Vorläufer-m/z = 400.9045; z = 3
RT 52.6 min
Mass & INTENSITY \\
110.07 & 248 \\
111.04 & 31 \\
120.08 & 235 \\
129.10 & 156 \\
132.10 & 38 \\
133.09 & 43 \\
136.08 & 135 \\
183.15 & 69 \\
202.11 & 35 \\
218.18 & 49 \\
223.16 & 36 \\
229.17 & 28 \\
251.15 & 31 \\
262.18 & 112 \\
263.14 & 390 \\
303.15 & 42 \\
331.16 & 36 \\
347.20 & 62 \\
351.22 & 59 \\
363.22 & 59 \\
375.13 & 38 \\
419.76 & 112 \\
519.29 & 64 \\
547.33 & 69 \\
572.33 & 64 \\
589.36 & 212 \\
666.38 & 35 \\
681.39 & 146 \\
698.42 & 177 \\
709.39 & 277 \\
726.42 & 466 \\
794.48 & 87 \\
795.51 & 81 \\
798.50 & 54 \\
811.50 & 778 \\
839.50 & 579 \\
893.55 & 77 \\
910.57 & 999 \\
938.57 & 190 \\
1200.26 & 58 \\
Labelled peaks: 110.07 = imm(H) | 120.08 = imm(F) | 136.08 = imm(Y) | 223.16 = internal HL-CO | 251.15 = internal HL | 263.14 = y2 | 303.15 = b2-NH3 | 572.33 = b4-NH3 | 589.36 = b4 | 698.42 = a5 | 709.39 = b5-NH3 | 726.42 = b5 | 811.50 = a6 | 839.50 = b6 | 910.57 = a7 | 938.57 = b7
Candidate: YRLRHLVPF (confidence 0.99)
Mods: none
Precursor mass error: -0.9 ppm
Explained intensity: 75%
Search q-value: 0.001
Protein match: Protein unc-93 homolog B1 (UNC93B1, Q9H1C4)
Position in protein: 338-346
Taxon: Homo sapiens
Order taken from the database: Y1-R4, P8-F9

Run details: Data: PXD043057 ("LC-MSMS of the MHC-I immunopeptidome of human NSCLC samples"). Derived from Homo sapiens. Sample details: material: lung tumor tissue; clinical group: non-small cell lung carcinoma; extract: MHC class I immunoprecipitation (W6/32), eluted peptides. Sample preparation did not include digestion with a protease. The measurements were made on orbitrap.